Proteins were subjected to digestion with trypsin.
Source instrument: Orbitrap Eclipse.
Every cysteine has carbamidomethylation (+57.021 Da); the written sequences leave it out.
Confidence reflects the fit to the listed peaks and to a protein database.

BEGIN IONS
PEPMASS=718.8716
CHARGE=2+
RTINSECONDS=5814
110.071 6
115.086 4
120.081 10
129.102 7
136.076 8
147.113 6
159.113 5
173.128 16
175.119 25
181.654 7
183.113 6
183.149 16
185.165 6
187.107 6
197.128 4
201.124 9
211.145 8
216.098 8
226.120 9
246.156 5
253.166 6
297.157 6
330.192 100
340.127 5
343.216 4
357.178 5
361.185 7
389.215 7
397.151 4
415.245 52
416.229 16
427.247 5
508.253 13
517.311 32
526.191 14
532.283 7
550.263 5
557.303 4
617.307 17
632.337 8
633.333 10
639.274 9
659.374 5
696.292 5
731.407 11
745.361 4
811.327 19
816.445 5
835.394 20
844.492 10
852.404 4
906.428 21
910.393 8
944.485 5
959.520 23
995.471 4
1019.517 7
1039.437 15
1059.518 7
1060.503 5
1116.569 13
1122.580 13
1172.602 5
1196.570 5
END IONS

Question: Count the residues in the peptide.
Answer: 12 residues.

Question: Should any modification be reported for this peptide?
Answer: No.

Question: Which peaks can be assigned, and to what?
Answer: 147.113 -> y1 +K | 517.311 -> y4 +VRD | 632.337 -> y5 +D | 731.407 -> y6 +V | 844.492 -> y7 +I | 959.520 -> y8 +D | 1122.580 -> y9 +Y | 187.107 -> b2 +VS | 1019.517 -> b9 | 129.102 -> y1-H2O | 617.307 -> y10-NH3 2+ | 297.157 -> b3-H2O | 159.113 -> a2 | 136.076 -> immonium Y

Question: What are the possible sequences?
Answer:
1) VSQYDIVDVRDK: 99%
Probably co-isolated: SDHGEIGDVEPLADSTASQAR, 3+, precursor 719.00. Ions: 175.119 -> y1 | 246.156 -> y2 | 340.127 -> b3 | 397.151 -> b4 | 526.191 -> b5 | 532.283 -> y5 | 633.333 -> y6 | 639.274 -> b6 | 811.327 -> b8 | 835.394 -> y8 | 906.428 -> y9 | 910.393 -> b9 | 1039.437 -> b10 | 1116.569 -> y11